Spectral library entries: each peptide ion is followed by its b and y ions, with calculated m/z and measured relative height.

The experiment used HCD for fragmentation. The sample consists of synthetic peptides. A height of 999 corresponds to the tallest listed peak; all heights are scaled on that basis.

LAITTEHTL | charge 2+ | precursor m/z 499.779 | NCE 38
132.102	60	y1
185.128	999	b2
233.150	150	y2
298.213	30	b3
370.208	779	y3
434.232	20	b8 2+
499.251	140	y4
600.299	280	y5
701.346	559	y6
766.409	20	b7
814.430	180	y7
867.457	110	b8
885.468	120	y8

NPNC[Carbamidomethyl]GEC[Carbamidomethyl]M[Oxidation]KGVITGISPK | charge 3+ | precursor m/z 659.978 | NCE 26
212.103	384	b2
244.166	307	y2
326.146	154	b3
331.198	231	y3
358.221	154	y7 2+
486.177	154	b4
500.314	154	y10 2+
501.303	231	y5
582.715	77	b10 2+
602.351	615	y6
632.249	154	b11 2+
653.846	307	y12 2+
715.435	768	y7
718.368	77	y13 2+
746.879	845	y14 2+
814.503	77	y8
826.894	999	y15 2+
871.525	384	y9
883.915	768	y16 2+
932.442	77	y17 2+

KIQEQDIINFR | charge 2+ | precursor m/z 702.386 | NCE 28
175.119	203	y1
242.186	304	b2
322.187	188	y2
370.245	246	b3
436.230	492	y3
499.287	188	b4
549.314	492	y4
581.796	246	y9 2+
627.346	72	b5
638.338	159	y10 2+
662.398	680	y5
742.373	333	b6
777.425	449	y6
855.457	101	b7
905.484	521	y7
968.541	101	b8
1034.526	652	y8
1082.584	43	b9
1162.585	999	y9
1229.652	29	b10
1275.669	434	y10

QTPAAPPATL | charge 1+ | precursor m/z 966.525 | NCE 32
230.114	30	b2
233.150	10	y2
327.166	20	b3
401.239	90	y4
469.241	30	b5
498.292	999	y5
569.329	30	y6
737.419	60	y8

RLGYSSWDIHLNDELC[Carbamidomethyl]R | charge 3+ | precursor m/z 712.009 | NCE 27
528.748	636	y8 2+
577.276	182	y4
585.290	908	y9 2+
608.299	726	b10 2+
664.841	182	b11 2+
692.303	91	y5
779.359	182	y12 2+
806.346	636	y6
919.430	636	y7
965.448	999	b8
1056.489	182	y8
1078.532	454	b9

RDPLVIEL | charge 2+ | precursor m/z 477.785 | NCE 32
132.102	220	y1
261.145	50	y2
272.135	110	b2
369.188	10	b3
374.229	10	y3
482.272	250	b4
581.341	999	b5
694.425	519	b6
823.467	280	b7

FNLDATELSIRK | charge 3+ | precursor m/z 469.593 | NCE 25
147.113	20	y1
252.169	20	y4 2+
262.119	320	b2
303.214	20	y2
308.711	50	y5 2+
373.232	20	y6 2+
416.298	30	y3
423.756	90	y7 2+
459.274	340	y8 2+
503.330	190	y4
516.788	440	y9 2+
561.267	10	b5
573.330	999	y10 2+
616.414	140	y5
630.351	569	y11 2+
745.457	100	y6
791.357	10	b7
846.504	70	y7
917.541	40	y8
1032.568	60	y9

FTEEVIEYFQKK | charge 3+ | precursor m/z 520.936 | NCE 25
147.113	20	y1
249.123	200	b2
275.208	20	y2
357.203	50	y5 2+
403.266	20	y3
421.724	30	y6 2+
478.266	40	y7 2+
507.209	20	b4
527.800	80	y8 2+
550.335	60	y4
592.322	160	y9 2+
606.277	60	b5
656.843	999	y10 2+
707.367	899	y11 2+
713.398	120	y5
719.361	20	b6
842.441	140	y6
848.404	10	b7
955.525	90	y7
1054.593	30	y8
1183.636	20	y9

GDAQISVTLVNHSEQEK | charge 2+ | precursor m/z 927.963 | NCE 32
147.113	120	y1
173.056	50	b2
244.093	350	b3
276.155	80	y2
372.151	470	b4
485.235	150	b5
533.257	70	y4
572.267	80	b6
620.289	240	y5
685.849	140	y12 2+
742.391	110	y13 2+
757.348	290	y6
772.384	50	b8
841.939	80	y15 2+
871.390	430	y7
970.459	420	y8
1083.543	250	y9
1184.591	789	y10
1235.638	80	b12
1283.659	310	y11
1370.691	999	y12
1483.775	280	y13

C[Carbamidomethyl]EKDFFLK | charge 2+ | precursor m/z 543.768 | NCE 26
147.113	999	y1
260.197	450	y2
290.081	390	b2
399.231	80	y6 2+
407.265	110	y3
414.173	70	b6 2+
418.175	30	b3
463.753	80	y7 2+
533.202	490	b4
554.334	490	y4
669.361	400	y5
680.271	200	b5
797.456	709	y6
827.339	659	b6
926.498	130	y7
940.423	729	b7

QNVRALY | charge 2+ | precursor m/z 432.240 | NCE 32
182.081	999	y1
243.109	62	b2
249.643	31	b4 2+
285.161	72	b5 2+
295.165	72	y2
341.703	381	b6 2+
498.278	62	b4
522.303	330	y4
569.315	155	b5
621.372	546	y5
682.399	144	b6
735.415	443	y6

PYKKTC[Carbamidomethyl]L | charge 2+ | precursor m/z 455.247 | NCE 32
132.102	70	y1
261.123	210	b2
292.133	230	y2
309.684	20	b5 2+
389.218	50	b3
389.699	140	b6 2+
393.180	160	y3
406.720	150	y6 2+
517.313	50	b4
521.275	549	y4
618.361	40	b5
649.370	979	y5
778.392	40	b6
812.433	999	y6

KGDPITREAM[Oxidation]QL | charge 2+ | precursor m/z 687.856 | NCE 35
132.102	50	y1
186.124	90	b2
260.160	60	y2
301.151	999	b3
398.203	20	b4
407.196	20	y3
484.762	50	b9 2+
511.287	30	b5
537.784	20	y9 2+
558.279	70	b10 2+
612.335	10	b6
622.309	80	b11 2+
763.377	30	y6
768.436	30	b7
864.424	80	y7
897.479	100	b8
968.516	50	b9
977.508	30	y8
1074.561	430	y9
1115.551	50	b10
1189.588	40	y10
1246.610	100	y11

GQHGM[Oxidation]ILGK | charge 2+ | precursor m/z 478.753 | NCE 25
147.113	90	y1
186.087	180	b2
204.134	310	y2
317.218	90	y3
323.146	160	b3
380.168	20	b4
386.213	999	y7 2+
430.302	30	y4
450.242	20	y8 2+
527.203	40	b5
577.338	20	y5
634.359	310	y6
640.287	80	b6
753.371	160	b7
771.418	360	y7
810.393	60	b8